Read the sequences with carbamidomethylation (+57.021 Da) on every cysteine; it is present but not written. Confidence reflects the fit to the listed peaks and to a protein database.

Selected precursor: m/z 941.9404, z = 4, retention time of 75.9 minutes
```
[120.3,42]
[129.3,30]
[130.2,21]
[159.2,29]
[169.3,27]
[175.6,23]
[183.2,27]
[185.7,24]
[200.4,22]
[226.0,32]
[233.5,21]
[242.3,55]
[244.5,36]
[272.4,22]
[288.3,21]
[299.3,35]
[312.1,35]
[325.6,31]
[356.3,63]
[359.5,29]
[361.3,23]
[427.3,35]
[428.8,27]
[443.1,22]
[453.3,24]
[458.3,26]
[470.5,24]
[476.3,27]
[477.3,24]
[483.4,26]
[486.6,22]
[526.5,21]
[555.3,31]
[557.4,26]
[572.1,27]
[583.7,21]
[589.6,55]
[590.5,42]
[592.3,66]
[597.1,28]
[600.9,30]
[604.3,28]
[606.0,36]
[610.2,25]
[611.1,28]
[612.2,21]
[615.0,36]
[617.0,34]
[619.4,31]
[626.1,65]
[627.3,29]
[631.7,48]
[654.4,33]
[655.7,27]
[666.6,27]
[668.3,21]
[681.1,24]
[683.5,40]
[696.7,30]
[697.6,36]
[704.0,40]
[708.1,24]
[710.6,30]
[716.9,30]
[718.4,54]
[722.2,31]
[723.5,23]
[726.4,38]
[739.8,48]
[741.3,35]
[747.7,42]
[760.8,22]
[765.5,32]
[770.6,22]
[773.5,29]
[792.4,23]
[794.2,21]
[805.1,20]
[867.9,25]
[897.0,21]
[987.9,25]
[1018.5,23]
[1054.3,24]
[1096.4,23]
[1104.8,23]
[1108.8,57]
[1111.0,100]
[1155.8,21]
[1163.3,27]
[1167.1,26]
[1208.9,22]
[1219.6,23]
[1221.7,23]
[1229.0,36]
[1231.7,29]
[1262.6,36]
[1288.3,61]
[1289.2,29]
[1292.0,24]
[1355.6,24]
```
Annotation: 242.3 -> y2-H2O or b2-H2O | 361.3 -> y3 | 458.3 -> y4-H2O | 476.3 -> y4 | 589.6 -> y5 | 610.2 -> b10++ | 716.9 -> y12++ | 718.4 -> b6 | 773.5 -> y13++ | 897.0 -> b23+++ | 1111.0 -> b19++ | 1167.1 -> b20++ | 1219.6 -> b10 | 1288.3 -> b22++
Candidate: KMVDEDQDEEEEKDSILGQ[+0.9840]LQNLQNMDLDTIK - 50%; or KMVDEDQDEEEEKDSILGQLQNLQNMDLDTIK with an M+1 precursor - 5%; or KMVDEDQ[+0.9840]DEEEEKDSILGQLQNLQNMDLDTIK - 5%; or none of these - 40%
Precursor neutral mass: 3763.732 Da

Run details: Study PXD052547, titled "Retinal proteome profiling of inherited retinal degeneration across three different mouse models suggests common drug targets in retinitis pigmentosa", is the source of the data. The specimen is from Mus musculus. Experimental condition: material: retina; genotype: RhoP23H/WT heterozygous; health: retinitis pigmentosa model (autosomal dominant). The digestion used trypsin. Recorded with HCD fragmentation (instrument: Orbitrap Fusion Lumos). MS2 resolution: low (0.5 m/z tolerance).